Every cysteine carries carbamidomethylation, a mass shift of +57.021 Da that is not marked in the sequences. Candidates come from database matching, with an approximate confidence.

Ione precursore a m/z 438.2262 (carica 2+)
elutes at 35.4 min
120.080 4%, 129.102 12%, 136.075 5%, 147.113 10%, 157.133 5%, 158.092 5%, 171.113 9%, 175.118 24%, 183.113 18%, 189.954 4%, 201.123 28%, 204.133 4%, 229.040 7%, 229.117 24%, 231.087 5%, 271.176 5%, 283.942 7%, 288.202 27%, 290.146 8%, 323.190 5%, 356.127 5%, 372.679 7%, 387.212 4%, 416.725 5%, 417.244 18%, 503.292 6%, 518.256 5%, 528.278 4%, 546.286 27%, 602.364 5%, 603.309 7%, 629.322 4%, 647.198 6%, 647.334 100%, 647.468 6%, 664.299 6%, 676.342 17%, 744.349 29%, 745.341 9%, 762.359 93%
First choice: LDTEELR
Probability: 0.99
Other contenders: none
PTMs: none
Formula: C36H62N10O15
Monoisotopic mass: 874.4396 Da
Precursor mass error: -2.0 ppm
Bond coverage: 6 of 6
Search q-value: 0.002
Protein: Zinc finger and SCAN domain-containing protein 18 (ZSCAN18, Q8TBC5)
Position in protein: 261-267
Protein's organism: Homo sapiens
Measured neutral mass: 874.438 Da
Stretches of unproven order: none
Assigned peaks: 158.092 -> y1-NH3, 175.118 -> y1, 201.123 -> a2, 229.117 -> b2, 271.176 -> y2-NH3, 288.202 -> y2, 372.679 -> y6-H2O²⁺, 417.244 -> y3, 528.278 -> y4-H2O, 546.286 -> y4, 629.322 -> y5-H2O, 647.334 -> y5, 744.349 -> y6-H2O, 762.359 -> y6

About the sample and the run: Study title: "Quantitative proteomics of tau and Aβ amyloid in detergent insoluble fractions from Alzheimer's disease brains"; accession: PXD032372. The sample was taken from Homo sapiens. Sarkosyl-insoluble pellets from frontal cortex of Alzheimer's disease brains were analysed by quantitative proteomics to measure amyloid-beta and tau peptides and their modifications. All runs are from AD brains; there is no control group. Sample details: material: frontal cortex; clinical group: Alzheimer's disease. The enzyme used for digestion was trypsin. Mass spectrometer: Orbitrap Eclipse. Fragmentation method: HCD.